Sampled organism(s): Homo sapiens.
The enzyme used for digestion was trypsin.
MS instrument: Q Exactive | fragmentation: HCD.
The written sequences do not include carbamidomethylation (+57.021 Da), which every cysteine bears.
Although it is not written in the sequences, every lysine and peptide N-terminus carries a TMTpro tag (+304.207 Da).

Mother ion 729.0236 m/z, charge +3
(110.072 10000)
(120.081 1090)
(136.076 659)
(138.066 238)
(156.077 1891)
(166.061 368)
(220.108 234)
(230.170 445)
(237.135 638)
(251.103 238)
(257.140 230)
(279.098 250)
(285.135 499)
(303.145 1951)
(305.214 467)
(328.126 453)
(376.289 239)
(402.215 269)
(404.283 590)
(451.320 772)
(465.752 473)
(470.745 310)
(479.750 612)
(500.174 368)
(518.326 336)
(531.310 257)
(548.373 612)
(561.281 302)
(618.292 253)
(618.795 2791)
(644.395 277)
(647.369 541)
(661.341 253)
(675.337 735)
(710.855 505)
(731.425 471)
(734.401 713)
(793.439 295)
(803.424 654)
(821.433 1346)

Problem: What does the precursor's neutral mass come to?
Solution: The m/z less the proton mass (1.00728), all multiplied by 3, is 2184.049 Da.

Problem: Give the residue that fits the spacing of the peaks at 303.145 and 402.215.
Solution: The two peaks differ by 99.070; this matches valine (V), residue mass 99.068.

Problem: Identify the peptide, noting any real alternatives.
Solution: VNESSHYDLAFTDVHF (99%)

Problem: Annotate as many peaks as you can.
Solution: y2 = 303.145, y3 = 402.215, y5 = 618.292, b1 = 404.283, b2 = 518.326, b3 = 647.369, b4 = 734.401, b5 = 821.433, b6^2 = 479.750, b7^2 = 561.281, b8^2 = 618.795, b9^2 = 675.337, b10^2 = 710.855, y2-H2O = 285.135, b5-H2O = 803.424, b6-H2O^2 = 470.745, a1 = 376.289, a5 = 793.439, internal VH = 237.135, internal YD-CO = 251.103, internal YD = 279.098, imm(H) = 110.072, imm(F) = 120.081, imm(Y) = 136.076, tag ion = 305.214

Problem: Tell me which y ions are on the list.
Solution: y2, y3 and y5.

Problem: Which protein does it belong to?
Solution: Tripeptidyl-peptidase 2 (TPP2, P29144), residues 639 to 654.